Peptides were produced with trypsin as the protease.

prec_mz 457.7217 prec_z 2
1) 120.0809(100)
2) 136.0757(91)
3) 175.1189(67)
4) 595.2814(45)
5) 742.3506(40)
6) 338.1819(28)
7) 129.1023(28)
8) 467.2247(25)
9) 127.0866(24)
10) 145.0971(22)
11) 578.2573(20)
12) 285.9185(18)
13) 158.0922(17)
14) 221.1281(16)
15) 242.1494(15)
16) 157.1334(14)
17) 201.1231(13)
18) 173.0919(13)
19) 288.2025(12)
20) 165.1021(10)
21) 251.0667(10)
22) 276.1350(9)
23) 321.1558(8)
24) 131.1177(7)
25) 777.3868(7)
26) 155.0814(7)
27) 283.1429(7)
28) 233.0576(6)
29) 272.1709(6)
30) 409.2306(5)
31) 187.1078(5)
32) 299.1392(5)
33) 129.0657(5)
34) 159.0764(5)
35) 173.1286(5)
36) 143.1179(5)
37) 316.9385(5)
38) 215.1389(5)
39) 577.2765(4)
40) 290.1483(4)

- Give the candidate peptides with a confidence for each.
  ATFQEYR
Conf.: high

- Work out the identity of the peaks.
  175.1189 [y1 +R]; 338.1819 [y2 +Y]; 467.2247 [y3 +E]; 595.2814 [y4 +Q]; 742.3506 [y5 +F]; 173.0919 [b2 +AT]; 158.0922 [y1-NH3]; 321.1558 [y2-NH3]; 577.2765 [y4-H2O]; 578.2573 [y4-NH3]; 155.0814 [b2-H2O]; 145.0971 [a2]; 276.1350 [internal FQ]; 120.0809 [imm. F]; 136.0757 [imm. Y]

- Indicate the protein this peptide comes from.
  Annexin (PTSG_10801, F2UPY8, Salpingoeca rosetta), residues 446 to 452.

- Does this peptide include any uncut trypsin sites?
  None present.

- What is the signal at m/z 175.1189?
  m/z: 175.1189 | Ion: y1 | Description: the last residue (R), charge 1+